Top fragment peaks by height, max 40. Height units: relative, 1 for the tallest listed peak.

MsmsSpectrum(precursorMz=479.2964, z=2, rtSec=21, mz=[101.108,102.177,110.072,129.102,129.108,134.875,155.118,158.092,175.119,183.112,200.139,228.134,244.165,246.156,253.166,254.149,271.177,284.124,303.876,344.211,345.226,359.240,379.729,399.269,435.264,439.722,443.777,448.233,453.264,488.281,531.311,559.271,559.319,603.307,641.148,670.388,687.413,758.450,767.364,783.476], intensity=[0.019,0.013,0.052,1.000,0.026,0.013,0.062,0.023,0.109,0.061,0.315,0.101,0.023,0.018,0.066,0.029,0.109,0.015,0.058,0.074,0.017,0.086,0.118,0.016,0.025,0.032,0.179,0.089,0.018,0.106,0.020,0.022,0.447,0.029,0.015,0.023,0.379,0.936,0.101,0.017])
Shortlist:
- AKAKAEAIR 99%
PTMs: none
Chemical formula: C41H76N14O12
Explained intensity: 65%
Backbone bonds with an ion: 8 of 8
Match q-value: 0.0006
Taxon: Homo sapiens
Peak annotations: {"101.108": "imm. K", "158.092": "y1-NH3+", "175.119": "y1+", "183.112": "b2-NH3+", "200.139": "b2+", "253.166": "b3-H2O+", "254.149": "b3-NH3+", "271.177": "b3+", "344.211": "y6++", "359.240": "y3+", "379.729": "y7++", "399.269": "b4+", "435.264": "y8-NH3++", "443.777": "y8++", "488.281": "y4+", "559.319": "y5+", "670.388": "b7+", "687.413": "y6+", "758.450": "y7+", "783.476": "b8+"}

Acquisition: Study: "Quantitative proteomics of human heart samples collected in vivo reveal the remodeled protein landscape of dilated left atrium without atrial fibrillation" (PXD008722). Origin (species): Homo sapiens. Sample conditions: material: right atrium biopsy; clinical group: mitral valve regurgitation; fraction: 7. For digestion, trypsin was used. Spectra from Q Exactive, fragmentation method HCD.